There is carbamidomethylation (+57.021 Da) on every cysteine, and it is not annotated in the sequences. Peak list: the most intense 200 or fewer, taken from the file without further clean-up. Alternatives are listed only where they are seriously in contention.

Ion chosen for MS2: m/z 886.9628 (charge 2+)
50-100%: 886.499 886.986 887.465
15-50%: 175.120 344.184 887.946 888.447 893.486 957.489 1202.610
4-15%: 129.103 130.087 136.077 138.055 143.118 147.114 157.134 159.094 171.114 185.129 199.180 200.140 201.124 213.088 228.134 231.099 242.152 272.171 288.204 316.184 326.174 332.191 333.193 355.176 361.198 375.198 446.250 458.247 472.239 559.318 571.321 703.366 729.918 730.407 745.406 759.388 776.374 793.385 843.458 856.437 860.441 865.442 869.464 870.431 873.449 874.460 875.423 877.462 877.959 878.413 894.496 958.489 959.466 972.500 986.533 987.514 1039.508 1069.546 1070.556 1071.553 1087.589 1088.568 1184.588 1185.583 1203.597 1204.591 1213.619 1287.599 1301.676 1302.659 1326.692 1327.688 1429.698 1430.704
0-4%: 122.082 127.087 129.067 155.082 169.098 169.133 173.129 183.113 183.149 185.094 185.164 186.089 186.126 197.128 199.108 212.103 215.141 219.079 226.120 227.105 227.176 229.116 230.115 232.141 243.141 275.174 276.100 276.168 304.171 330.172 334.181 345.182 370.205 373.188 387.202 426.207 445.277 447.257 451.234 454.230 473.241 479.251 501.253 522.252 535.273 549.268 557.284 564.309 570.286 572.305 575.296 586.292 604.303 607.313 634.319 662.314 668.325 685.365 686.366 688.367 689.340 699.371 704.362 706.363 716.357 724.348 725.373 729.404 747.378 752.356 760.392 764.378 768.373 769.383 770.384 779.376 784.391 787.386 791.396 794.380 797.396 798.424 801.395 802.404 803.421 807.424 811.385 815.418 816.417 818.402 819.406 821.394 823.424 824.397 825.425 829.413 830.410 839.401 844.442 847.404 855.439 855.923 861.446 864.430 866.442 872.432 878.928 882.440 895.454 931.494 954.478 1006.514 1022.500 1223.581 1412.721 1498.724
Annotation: 175.12: y1; 213.09: b2-H2O; 231.10: b2; 326.17: b3-H2O; 344.18: b3; 375.20: y3; 454.23: b4-H2O; 472.24: b4; 473.24: b4 13C; 559.32: y5; 668.33: b6-H2O; 688.37: y6; 706.36: y13-H2O²⁺; 759.39: a7; 760.39: a7 13C; 769.38: b7-H2O; 770.38: b7-H2O 13C; 787.39: b7; 855.44: y8-H2O; 873.45: y8; 874.46: y8 13C; 877.96: p-H2O²⁺; 986.53: y9; 1070.56: y10-NH3; 1071.55: y10-NH3 13C; 1087.59: y10; 1184.59: y11-H2O; 1185.58: y11-H2O 13C; 1202.61: y11; 1301.68: y12; 1412.72: y13-NH3
Rank 1: [Formyl]-TTLQVDTLNAELAAER
Probability correct: 0.85
Modified residues: formylation on the N-terminus | Elemental formula: C74H125N21O29 | Monoisotopic mass: 1771.8952 Da | Share of listed intensity explained: 18% | Bond coverage: 11 of 15 | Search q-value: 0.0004 | Organism: Homo sapiens

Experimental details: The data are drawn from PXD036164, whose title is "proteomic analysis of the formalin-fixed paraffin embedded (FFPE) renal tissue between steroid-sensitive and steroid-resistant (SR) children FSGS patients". The sample material stems from Homo sapiens. Pediatric focal segmental glomerulosclerosis patients were compared by steroid response to find proteins and pathways linked to steroid resistance. Formalin-fixed paraffin-embedded renal biopsies from steroid-sensitive and steroid-resistant patients were profiled by label-free LC-MS/MS proteomics. The proteins were cleaved with trypsin. Fragmentation: HCD; instrument: Q Exactive HF.